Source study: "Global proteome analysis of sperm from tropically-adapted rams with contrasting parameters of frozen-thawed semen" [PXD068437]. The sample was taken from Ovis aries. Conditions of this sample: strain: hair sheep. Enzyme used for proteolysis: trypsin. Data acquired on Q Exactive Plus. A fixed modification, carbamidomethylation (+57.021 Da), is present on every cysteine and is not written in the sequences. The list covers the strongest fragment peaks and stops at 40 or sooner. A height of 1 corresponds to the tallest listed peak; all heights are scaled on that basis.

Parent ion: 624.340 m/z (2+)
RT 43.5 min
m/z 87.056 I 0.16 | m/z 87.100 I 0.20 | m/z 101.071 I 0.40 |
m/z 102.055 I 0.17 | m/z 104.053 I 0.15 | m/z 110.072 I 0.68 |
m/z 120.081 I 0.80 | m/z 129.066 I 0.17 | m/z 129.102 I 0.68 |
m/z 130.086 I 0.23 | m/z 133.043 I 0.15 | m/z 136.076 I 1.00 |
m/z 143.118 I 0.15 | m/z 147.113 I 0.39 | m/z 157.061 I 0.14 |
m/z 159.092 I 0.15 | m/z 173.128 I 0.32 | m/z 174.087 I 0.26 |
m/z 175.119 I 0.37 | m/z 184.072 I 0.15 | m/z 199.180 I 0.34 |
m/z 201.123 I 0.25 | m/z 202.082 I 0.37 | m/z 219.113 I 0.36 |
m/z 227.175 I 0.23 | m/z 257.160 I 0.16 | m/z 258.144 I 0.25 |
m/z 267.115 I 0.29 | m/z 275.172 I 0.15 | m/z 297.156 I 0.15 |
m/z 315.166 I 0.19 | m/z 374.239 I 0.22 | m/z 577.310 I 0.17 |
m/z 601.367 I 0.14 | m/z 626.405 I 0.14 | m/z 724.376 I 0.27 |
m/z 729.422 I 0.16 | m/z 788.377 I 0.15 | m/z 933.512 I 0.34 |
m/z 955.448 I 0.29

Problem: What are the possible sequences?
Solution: NSLGFQNLVQK, confident, 99%

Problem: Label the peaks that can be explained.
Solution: 87.056 a1, 101.071 imm(Q), 120.081 imm(F), 129.102 y1-H2O, 130.086 y1-NH3, 147.113 y1, 174.087 a2, 184.072 b2-H2O, 202.082 b2, 257.160 y2-H2O, 258.144 y2-NH3, 275.172 y2, 297.156 b3-H2O, 315.166 b3, 374.239 y3, 601.367 y5, 729.422 y6, 933.512 y8